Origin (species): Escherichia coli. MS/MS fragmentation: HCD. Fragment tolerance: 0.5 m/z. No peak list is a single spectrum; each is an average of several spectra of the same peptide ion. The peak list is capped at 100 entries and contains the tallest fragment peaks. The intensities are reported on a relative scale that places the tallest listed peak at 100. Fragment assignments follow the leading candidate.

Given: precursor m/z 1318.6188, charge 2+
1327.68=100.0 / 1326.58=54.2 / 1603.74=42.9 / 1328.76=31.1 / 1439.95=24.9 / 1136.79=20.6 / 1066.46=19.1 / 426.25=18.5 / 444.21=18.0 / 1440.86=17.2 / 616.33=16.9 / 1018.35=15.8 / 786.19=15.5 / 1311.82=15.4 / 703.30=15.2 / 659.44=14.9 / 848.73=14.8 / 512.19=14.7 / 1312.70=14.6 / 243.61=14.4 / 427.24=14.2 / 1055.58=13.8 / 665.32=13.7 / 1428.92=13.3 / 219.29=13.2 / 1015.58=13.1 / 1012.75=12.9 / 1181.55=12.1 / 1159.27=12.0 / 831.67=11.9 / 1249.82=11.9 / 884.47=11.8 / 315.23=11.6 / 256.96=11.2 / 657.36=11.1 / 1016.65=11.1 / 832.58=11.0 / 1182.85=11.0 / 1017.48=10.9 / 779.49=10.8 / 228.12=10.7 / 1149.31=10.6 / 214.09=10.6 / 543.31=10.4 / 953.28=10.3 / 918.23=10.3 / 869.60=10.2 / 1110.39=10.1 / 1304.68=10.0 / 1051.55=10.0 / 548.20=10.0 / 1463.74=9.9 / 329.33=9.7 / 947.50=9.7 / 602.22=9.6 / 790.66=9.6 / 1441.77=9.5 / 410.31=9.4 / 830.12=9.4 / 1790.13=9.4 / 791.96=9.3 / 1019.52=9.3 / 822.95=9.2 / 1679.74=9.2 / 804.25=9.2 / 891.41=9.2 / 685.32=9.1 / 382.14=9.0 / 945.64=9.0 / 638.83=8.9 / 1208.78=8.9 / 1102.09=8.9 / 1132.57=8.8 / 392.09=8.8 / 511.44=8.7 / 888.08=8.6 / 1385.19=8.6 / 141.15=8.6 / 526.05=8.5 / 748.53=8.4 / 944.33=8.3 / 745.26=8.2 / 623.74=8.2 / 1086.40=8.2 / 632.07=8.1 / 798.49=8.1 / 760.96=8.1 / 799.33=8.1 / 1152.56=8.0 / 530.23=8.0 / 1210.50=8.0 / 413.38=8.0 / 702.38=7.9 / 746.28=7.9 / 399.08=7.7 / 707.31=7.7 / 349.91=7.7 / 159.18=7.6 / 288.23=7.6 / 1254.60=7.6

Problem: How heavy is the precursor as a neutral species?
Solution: (m/z − 1.00728) × 2 = 2635.223 Da.

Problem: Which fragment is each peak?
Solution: 315.23 = y3+ +PAK; 444.21 = y4+ +E; 616.33 = y6+ +GD; 703.30 = y7+ +S; 944.33 = y9+ +QL; 1015.58 = y10+ +A; 1326.58 = y13+ +PVD; 1439.95 = y14+ +L; 219.29 = b2+ +AF; 548.20 = b5+ +AEE; 426.25 = y4-H2O+; 685.32 = y7-H2O+; 798.49 = y8-H2O+; 530.23 = b5-H2O+; 1603.74 = b13-H2O+; 159.18 = imm(W); 1440.86 = y14+ iso1

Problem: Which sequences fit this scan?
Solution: AFAEENWWYLPVDAQLSGDEPAK
Est. probability: 0.99
Other candidates: -